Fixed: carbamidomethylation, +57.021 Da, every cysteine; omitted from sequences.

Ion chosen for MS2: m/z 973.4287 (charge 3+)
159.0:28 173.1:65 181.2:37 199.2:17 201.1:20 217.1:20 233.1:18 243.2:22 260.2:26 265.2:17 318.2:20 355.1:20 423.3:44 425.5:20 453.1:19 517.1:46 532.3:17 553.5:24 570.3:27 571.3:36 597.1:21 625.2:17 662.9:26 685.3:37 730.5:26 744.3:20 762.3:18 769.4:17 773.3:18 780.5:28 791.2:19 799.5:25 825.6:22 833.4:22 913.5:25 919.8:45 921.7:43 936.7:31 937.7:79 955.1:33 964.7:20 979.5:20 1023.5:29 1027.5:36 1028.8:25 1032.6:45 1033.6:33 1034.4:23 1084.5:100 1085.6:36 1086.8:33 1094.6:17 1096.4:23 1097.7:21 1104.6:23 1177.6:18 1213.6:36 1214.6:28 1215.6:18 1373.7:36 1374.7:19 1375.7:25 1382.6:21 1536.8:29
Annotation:
m/z 260.2: y2
m/z 423.3: y3
m/z 570.3: y4
m/z 685.3: y5
m/z 913.5: y7
m/z 1027.5: y8
m/z 1084.5: y9
m/z 1213.6: y10
m/z 1373.7: y11
m/z 1536.8: y12
m/z 833.4: y13^2
m/z 201.1: b2
m/z 532.3: b5
m/z 1382.6: b12
m/z 773.3: b13^2
m/z 243.2: y2-NH3
m/z 762.3: b7-H2O
m/z 1023.5: b9-H2O
m/z 937.7: b16-H2O^2
m/z 173.1: a2
m/z 780.5: y6-H2O or b7
m/z 1085.6: y9 iso1
m/z 1214.6: y10 iso1
m/z 1374.7: y11 iso1
Sequence: SLDTDTFCTVLEYCEGNDLDFYLK (almost certain, 99%)
Modifications: only the fixed ones | Formula: C128H188N28O46S2 | Calculated mass: 2917.2674 Da | Share of listed intensity explained: 45% | Backbone bonds with an ion: 13 of 23 | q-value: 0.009 | Protein's organism: Homo sapiens | Neutral mass: 2917.264 Da | Termini: one end was not made by the enzyme | Order taken from the database: S1-L2, D3-D5, T6-L11, D18-L19, L23-K24

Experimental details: Source organism: Homo sapiens. Protease used: trypsin. Source instrument: Orbitrap Fusion Lumos. Fragment masses are of low resolution, good to about 0.5 m/z.